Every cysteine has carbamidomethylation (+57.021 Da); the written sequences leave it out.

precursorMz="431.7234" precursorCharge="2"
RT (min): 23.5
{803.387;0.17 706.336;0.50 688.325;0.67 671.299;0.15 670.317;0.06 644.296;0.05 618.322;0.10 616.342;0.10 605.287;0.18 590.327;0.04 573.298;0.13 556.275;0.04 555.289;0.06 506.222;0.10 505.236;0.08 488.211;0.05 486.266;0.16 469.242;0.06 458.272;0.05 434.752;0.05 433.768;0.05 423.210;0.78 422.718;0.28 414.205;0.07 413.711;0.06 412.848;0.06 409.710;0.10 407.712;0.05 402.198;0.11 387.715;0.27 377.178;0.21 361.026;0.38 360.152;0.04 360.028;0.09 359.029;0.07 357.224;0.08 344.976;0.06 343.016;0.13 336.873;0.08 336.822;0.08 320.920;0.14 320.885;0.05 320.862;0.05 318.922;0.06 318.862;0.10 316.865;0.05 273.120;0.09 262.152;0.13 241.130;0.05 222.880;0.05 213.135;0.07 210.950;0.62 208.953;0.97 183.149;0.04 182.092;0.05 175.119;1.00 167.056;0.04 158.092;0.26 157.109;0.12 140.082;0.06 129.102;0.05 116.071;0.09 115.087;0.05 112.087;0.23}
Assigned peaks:
175.119 → y1
377.178 → y3
506.222 → y4
605.287 → y5
706.336 → y6
357.224 → b3
486.266 → b4
573.298 → b5
688.325 → b6
157.109 → y1-H2O
158.092 → y1-NH3
273.120 → y2-NH3
360.152 → y3-NH3
488.211 → y4-H2O
241.130 → b2-NH3
469.242 → b4-NH3
555.289 → b5-H2O
556.275 → b5-NH3
670.317 → b6-H2O
671.299 → b6-NH3
458.272 → a4
422.718 → p-H2O++
423.210 → p-NH3++
112.087 → Imm-R-NH3
Best match: RTVESDR - near certain, 99%
Chemical formula: C33H59N13O14
Calculated mass: 861.4304 Da
Matched intensity: 52%
Backbone bonds with an ion: 6 of 6
Source protein: DUF4445 domain-containing protein (GQ588_13850, A0A857DNQ8)
Taxon: Dehalobacter restrictus
Order not shown by the fragments: none

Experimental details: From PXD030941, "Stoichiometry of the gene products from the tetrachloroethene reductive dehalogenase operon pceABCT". The sample was obtained from Dehalobacter restrictus. Enzymatic digestion was performed using trypsin. The spectra come from Orbitrap Exploris 480, and fragmentation was by HCD.